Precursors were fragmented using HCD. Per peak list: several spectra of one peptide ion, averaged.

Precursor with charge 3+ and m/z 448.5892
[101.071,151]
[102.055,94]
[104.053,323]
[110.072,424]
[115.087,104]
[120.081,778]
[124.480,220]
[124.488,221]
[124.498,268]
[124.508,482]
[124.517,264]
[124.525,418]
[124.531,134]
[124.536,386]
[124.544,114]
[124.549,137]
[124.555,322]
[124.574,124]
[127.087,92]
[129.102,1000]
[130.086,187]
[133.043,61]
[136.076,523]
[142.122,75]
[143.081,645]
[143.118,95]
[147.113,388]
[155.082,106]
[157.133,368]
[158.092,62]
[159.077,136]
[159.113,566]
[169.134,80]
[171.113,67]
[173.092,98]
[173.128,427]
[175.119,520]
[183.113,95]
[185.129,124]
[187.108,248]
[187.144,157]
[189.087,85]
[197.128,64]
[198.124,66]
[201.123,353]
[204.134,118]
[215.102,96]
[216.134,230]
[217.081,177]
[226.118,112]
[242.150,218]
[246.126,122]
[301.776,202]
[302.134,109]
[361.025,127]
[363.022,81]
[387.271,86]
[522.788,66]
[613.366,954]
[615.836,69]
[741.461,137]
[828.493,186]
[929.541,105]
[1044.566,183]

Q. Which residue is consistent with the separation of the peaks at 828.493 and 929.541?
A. Subtraction gives 101.048, which matches the residue mass of threonine (T) (101.048).

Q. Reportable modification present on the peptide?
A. Nope.

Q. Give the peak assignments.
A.
m/z 175.119: y1 +R
m/z 387.271: y3 +VI
m/z 613.366: y5 +PE
m/z 741.461: y6 +K
m/z 828.493: y7 +S
m/z 929.541: y8 +T
m/z 1044.566: y9 +D
m/z 522.788: y9++
m/z 615.836: y11++ +SV
m/z 201.123: b2 +IS
m/z 158.092: y1-NH3
m/z 183.113: b2-H2O
m/z 173.128: a2
m/z 302.134: int. SVD
m/z 102.055: Imm-E

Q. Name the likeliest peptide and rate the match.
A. {"ISVDTSKPEVIR": "near certain, 99%"}

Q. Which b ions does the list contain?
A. b2.

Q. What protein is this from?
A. Dihydropteroate synthase (folP, P0AC13), residues 93 to 104.